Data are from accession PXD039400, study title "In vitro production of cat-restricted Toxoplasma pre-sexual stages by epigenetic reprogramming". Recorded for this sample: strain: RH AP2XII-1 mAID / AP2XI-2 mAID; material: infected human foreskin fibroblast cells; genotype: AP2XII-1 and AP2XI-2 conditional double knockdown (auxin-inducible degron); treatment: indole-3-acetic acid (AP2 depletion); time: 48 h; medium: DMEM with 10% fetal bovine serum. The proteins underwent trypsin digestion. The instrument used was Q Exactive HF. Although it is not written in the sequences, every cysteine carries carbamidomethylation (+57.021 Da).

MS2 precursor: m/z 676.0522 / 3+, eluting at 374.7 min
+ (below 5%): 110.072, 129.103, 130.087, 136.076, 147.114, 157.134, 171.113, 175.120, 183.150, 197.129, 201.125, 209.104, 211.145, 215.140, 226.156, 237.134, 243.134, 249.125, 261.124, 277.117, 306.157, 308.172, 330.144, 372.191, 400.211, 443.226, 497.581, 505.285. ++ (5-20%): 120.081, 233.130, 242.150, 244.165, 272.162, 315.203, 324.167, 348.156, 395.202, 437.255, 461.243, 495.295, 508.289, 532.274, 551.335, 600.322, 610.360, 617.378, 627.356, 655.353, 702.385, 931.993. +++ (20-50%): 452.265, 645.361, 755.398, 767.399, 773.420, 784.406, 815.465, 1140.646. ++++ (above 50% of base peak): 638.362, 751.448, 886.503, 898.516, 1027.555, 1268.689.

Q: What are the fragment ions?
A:
- y8, 898.516
- y9, 1027.555
- y12, 1268.689
- y6, 638.362
- y7, 751.448
- b9, 886.503
- b8, 815.465
- y10, 1140.646
- b6, 645.361
- y4, 452.265
- y5, 551.335
- internal SVHA, 395.202
- internal PYSLA, 532.274
- y3, 315.203
- imm(F), 120.081
- y2, 244.165
- b4, 461.243
- internal SVH, 324.167
- b6-18, 627.356
- internal ALG, 242.150
- internal PY-28, 233.130
- internal LSVH, 437.255
- internal PYS, 348.156
- internal SLA, 272.162
- y9-18^2, 505.285
- internal LE, 243.134
- b2, 211.145
- b4-18, 443.226
- internal PY, 261.124
- internal SL, 201.125
- internal HA, 209.104
- internal VHA, 308.172
- imm(Y), 136.076
- internal PYS-18, 330.144
- a2, 183.150
- imm(H), 110.072
- internal HAP, 306.157
- y1, 147.114
- internal LE-28, 215.140
- internal EF-28, 249.125
- y1-18, 129.103
- internal VH, 237.134
- internal EF, 277.117
- y2-18, 226.156
- internal LG, 171.113
- y1-17, 130.087

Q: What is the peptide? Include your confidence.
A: LPYSLALGALEFLSVHAPK
Reliability: 99%